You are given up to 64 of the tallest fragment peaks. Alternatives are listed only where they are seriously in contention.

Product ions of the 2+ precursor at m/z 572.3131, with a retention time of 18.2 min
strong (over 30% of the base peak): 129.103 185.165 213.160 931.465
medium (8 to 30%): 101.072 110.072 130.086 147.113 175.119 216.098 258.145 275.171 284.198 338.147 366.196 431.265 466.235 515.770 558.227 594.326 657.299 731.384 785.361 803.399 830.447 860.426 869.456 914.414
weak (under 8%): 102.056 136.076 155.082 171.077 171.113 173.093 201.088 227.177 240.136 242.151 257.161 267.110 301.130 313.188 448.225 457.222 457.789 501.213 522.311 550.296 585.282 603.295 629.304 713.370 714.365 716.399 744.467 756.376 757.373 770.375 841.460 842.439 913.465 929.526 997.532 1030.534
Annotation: y1 (147.11); y2 (275.17); y4 (431.27); y5 (594.33); y6 (731.38); y6 2+ (366.20); y7 (860.43); y8 (931.47); y8 2+ (466.24); y9 (1030.53); y9 2+ (515.77); b2 (213.16); b3 (284.20); b5 (550.30); b6 (713.37); b7 (770.38); b8 (869.46); y1-H2O (129.10); y1-NH3 (130.09); y2-H2O (257.16); y2-NH3 (258.15); y6-NH3 (714.37); y8-H2O (913.47); a2 (185.17); a8 (841.46); internal VA (171.11); internal AE-CO (173.09); internal AE (201.09); internal EH (267.11); internal HY (301.13); internal AEH (338.15); internal HYGV (457.22); internal AEHY (501.21); Q immonium (101.07); E immonium (102.06); H immonium (110.07); Y immonium (136.08)
Top hit: LVAEHYGVQK (confidence 99%)
Modified residues: none; Theoretical neutral mass: 1142.6084 Da; Bond coverage: 9 of 9; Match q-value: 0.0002

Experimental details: Digested with trypsin. Mass spectrometer used: Q Exactive.